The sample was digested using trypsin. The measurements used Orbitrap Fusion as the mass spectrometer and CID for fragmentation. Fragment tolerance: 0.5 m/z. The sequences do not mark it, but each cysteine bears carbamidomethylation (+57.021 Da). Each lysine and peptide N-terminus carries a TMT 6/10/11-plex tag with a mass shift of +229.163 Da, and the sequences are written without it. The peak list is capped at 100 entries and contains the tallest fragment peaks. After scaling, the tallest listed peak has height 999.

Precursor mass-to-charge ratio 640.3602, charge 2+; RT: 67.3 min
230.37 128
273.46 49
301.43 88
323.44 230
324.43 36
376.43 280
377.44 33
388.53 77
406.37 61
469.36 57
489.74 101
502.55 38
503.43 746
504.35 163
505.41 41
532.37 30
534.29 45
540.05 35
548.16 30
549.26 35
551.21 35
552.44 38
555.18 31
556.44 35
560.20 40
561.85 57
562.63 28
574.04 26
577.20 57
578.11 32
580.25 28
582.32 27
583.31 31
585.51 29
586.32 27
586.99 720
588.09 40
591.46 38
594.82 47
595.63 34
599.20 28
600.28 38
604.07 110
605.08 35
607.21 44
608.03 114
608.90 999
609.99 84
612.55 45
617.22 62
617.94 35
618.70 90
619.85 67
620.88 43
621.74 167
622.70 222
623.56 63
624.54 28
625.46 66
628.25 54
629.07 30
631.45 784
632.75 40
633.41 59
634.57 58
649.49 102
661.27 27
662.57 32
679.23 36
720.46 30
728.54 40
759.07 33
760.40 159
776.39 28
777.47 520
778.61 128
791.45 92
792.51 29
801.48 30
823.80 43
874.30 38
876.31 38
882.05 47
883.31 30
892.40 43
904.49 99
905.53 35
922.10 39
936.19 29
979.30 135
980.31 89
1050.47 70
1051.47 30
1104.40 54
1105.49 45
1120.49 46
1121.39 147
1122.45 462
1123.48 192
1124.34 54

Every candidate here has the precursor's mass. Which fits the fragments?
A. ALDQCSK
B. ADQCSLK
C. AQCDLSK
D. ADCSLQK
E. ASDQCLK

Answer: E (ASDQCLK). Match counts for b and y ions: 5 for A, 6 for B, 4 for C, 7 for D and 12 for E.

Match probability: 0.95
Interpreted peaks: 301.43 = b1; 376.43 = y1; 377.44 = y1 isotope; 503.43 = b3; 504.35 = b3 isotope; 649.49 = y3; 777.47 = y4; 778.61 = y4 isotope; 791.45 = b5; 792.51 = b5 isotope; 904.49 = b6; 905.53 = b6 isotope